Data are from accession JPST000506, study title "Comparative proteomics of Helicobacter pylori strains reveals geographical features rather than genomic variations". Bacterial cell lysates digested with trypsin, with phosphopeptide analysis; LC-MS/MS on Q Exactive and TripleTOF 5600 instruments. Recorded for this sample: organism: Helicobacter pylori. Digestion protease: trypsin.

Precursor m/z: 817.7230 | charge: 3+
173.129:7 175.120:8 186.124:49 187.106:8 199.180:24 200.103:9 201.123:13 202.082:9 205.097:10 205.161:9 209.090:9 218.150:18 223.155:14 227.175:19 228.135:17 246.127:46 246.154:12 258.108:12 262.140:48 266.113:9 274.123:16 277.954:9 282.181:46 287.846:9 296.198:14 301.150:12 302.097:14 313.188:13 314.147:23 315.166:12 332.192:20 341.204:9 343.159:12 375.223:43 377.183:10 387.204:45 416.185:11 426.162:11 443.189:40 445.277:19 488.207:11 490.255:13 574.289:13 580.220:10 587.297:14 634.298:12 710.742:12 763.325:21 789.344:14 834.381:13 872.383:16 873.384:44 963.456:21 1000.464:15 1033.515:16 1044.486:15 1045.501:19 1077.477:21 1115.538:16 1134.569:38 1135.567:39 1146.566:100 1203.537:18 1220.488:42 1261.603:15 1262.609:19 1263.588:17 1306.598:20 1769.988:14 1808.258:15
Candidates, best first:
1. K[Carbamidomethyl]DDAFESLNLDPSKQESDLDK (confidence 65%)
2. [Carbamidomethyl]-KDDAFESLNLDPSKQESDLDK (confidence 25%)
The site of the modification is ambiguous.
Protein match: SPOR domain-containing protein (F7218_00255, A0A7K1NY59)
Organism: Helicobacter pylori
Measured neutral mass: 2450.147 Da
Assigned peaks for the first candidate: 262.14 [y2], 375.22 [y3], 490.26 [y4], 834.38 [y7], 1146.57 [y10], 1261.60 [y11], 301.15 [b2], 416.19 [b3], 763.33 [b6], 963.46 [b8], 1077.48 [b9], 302.10 [DDA internal], 313.19 [PSK internal], 315.17 [SLN internal], 343.16 [NLD internal], 1262.61 [y11 13C]